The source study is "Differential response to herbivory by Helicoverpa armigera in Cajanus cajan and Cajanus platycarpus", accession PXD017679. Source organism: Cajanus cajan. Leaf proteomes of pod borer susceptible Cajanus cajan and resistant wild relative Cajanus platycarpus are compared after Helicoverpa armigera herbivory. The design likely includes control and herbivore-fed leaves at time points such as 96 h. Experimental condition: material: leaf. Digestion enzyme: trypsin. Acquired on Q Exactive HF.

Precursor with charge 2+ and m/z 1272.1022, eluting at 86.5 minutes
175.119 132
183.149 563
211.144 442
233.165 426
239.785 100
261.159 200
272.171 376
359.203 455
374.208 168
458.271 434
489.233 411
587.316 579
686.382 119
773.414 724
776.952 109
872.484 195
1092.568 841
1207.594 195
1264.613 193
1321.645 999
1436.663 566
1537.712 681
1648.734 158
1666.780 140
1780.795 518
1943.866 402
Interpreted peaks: {"175.119": "y1 +R", "272.171": "y2 +P", "359.203": "y3 +S", "458.271": "y4 +V", "587.316": "y5 +E", "686.382": "y6 +V", "773.414": "y7 +S", "872.484": "y8 +V", "1092.568": "y10 +GY", "1207.594": "y11 +D", "1264.613": "y12 +G", "1321.645": "y13 +G", "1436.663": "y14 +D", "1537.712": "y15 +T", "1780.795": "y17 +DQ", "1943.866": "y18 +Y", "261.159": "b2 +LF", "1648.734": "y16-NH3", "233.165": "a2", "183.149": "internal PI-CO", "211.144": "internal PI", "374.208": "internal PIY", "489.233": "internal PIYD"}
Top candidate: LFEPIYDQTDGGDGYVSVEVSPR (firm)
Mods: none
Elemental formula: C113H167N27O40
Theoretical neutral mass: 2542.1864 Da
Precursor mass error: +1.4 ppm
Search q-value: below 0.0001
Protein match: Transaldolase (KK1_019689, A0A151TDE1)
Position in protein: 161-183
Taxon: Cajanus cajan
Order not shown by the fragments: L1-F2, E3-I5, D7-Q8, G14-Y15